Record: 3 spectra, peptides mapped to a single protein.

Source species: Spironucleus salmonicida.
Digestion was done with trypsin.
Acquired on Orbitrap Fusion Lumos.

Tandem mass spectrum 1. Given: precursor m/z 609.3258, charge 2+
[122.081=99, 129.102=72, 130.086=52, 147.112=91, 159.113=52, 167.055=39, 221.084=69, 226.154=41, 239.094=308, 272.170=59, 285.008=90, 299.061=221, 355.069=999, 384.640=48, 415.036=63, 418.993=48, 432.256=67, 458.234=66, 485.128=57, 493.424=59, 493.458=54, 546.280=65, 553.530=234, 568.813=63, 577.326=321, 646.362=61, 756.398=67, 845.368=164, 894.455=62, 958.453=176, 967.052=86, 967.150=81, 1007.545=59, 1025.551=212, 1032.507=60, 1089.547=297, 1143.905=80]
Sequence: KPDDM[Oxidation]LELIK
Confidence: firm, 99%
Close rivals: none found
Fragment assignments: parent-64^2 = 577.326; y9 = 1089.547; y9-64 = 1025.551; b8 = 958.453; b7 = 845.368; y1 = 147.112; y1-18 = 129.102; b8-64 = 894.455; y1-17 = 130.086; b2 = 226.154

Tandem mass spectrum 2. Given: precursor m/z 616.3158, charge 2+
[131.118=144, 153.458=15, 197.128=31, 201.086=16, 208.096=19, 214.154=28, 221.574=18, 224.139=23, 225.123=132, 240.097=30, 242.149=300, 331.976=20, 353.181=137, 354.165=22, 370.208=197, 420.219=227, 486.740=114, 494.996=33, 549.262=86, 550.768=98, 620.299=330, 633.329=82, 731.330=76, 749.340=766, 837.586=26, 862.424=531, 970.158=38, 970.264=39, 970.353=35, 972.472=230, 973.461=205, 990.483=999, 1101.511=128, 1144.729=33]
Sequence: LQQIEAESGTR
Confidence: firm, 99%
Close rivals: none found
Fragment assignments: y9 = 990.483; y7 = 749.340; y8 = 862.424; y6 = 620.299; b2 = 242.149; y9-18 = 972.472; y4 = 420.219; y9-17 = 973.461; b3 = 370.208; b3-17 = 353.181; b2-17 = 225.123; y10-17 = 1101.511; y9-18^2 = 486.740; y10-18^2 = 550.768; y5 = 549.262; y7-18 = 731.330; a2 = 214.154; b2-18 = 224.139; internal EA = 201.086

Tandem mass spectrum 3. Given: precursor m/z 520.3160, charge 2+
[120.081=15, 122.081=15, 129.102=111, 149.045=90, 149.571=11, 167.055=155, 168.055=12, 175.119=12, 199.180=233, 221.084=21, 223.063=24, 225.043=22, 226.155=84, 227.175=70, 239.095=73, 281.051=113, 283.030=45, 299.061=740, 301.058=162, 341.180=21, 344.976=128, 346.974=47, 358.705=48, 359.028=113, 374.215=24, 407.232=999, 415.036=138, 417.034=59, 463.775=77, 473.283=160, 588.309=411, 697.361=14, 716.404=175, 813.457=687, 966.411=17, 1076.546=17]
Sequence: ILPKDVQAR
Confidence: firm, 99%
Close rivals: none found
Fragment assignments: y7^2 = 407.232; y7 = 813.457; y5 = 588.309; a2 = 199.180; y6 = 716.404; y4 = 473.283; internal PK = 226.155; y8^2 = 463.775; b2 = 227.175; y6^2 = 358.705; y3 = 374.215; internal PKD = 341.180; y1 = 175.119

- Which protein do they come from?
  Axoneme central apparatus protein (SS50377_10027, V6M803).

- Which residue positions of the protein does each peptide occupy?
  ILPKDVQAR (440-448), LQQIEAESGTR (460-470), KPDDMLELIK (493-502).

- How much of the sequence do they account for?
  The peptides cover 30 of the 502 residues, i.e. 6%.